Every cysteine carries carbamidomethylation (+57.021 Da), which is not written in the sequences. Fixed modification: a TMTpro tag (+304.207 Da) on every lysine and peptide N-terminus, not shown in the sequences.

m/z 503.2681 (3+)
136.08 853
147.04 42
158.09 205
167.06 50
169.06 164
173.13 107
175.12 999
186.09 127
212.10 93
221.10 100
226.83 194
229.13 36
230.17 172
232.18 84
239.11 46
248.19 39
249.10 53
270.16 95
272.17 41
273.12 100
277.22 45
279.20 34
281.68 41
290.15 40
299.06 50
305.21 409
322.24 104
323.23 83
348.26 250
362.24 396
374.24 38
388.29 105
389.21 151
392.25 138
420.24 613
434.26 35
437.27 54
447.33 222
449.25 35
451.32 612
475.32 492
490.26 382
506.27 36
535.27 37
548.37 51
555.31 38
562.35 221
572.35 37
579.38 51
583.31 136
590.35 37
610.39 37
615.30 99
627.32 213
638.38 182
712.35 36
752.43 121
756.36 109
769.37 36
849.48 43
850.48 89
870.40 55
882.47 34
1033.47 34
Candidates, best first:
1. GLYNEHTVDR - 99%
Mods: only the fixed ones
Formula: C59[13C]7H103N17[15N]2O21
Calculated monoisotopic mass: 1506.7751 Da
Precursor mass error: +4.9 ppm
Cleavages seen: 9 of 9
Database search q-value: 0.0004
Fragment annotation: immonium Y at 136.08; y1-NH3 at 158.09; y1 at 175.12; internal HT-H2O at 221.10; internal HT at 239.11; y2-NH3 at 273.12; y2 at 290.15; tag ion at 305.21; b1 at 362.24; y3 at 389.21; a2 at 447.33; b2 at 475.32; y4 at 490.26; a3 at 610.39; y5 at 627.32; b3 at 638.38; b4 at 752.43; y6 at 756.36; y7 at 870.40; y8 at 1033.47

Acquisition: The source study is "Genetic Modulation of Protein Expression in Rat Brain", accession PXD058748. Biological source: Rattus norvegicus. The sample: material: whole brain. The digest was prepared with trypsin. Mass spectrometer: Orbitrap Fusion. Fragmentation method: HCD.